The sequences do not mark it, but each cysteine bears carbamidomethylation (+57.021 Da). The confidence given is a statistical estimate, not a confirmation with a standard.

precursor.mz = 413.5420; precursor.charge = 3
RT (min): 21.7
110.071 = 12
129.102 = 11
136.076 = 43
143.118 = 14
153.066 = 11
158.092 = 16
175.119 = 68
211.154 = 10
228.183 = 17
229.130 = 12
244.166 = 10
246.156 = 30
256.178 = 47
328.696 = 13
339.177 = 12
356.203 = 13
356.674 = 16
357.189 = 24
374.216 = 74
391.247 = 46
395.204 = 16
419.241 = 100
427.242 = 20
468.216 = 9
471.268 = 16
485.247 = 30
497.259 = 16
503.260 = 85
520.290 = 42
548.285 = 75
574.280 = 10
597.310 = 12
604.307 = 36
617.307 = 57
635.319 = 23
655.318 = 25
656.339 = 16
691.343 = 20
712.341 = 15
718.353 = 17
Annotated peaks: [(136.076, "immonium Y"), (158.092, "y1-17"), (175.119, "y1"), (228.183, "a2"), (229.130, "y2-17"), (246.156, "y2"), (256.178, "b2"), (356.203, "y3-18"), (357.189, "y3-17"), (374.216, "y3"), (391.247, "a3"), (419.241, "b3"), (485.247, "y4-18"), (503.260, "y4"), (520.290, "a4"), (548.285, "b4"), (604.307, "y5"), (617.307, "b5-18"), (635.319, "b5"), (691.343, "y6"), (718.353, "b6-18")]
Possible peptides:
* RVYESTEQAR, 0.99
Elemental formula: C51H83N17O19; Monoisotopic mass: 1237.6051 Da; Mass error: -0.8 ppm; Bonds covered: 8 of 9; Protein match: Threonine--tRNA ligase (thrS, P9WFT5); Position in protein: 150-159; Precursor neutral mass: 1237.604 Da; Residues whose order the peaks leave open: R1-V2

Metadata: The sample was prepared from Mycobacterium tuberculosis H37Rv. Proteins were subjected to digestion with trypsin. Source instrument: Orbitrap Eclipse.